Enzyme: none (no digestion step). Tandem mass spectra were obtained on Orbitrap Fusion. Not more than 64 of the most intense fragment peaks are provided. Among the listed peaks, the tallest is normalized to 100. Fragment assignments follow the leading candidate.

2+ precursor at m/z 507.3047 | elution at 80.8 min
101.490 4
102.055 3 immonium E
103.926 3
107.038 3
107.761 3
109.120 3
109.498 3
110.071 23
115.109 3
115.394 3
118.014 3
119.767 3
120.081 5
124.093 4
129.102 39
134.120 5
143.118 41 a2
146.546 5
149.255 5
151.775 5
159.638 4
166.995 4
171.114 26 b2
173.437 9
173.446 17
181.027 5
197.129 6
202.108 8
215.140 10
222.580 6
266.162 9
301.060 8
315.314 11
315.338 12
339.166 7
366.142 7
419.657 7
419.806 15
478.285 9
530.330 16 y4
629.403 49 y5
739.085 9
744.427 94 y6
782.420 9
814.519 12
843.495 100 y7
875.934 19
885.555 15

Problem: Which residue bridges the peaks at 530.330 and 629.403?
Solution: The spacing comes out at 99.073. That corresponds to valine (V), residue mass 99.068.

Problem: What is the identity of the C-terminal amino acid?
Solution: Leucine or isoleucine [L/I].

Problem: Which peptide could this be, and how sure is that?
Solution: {"AVVDVIREL": 0.99}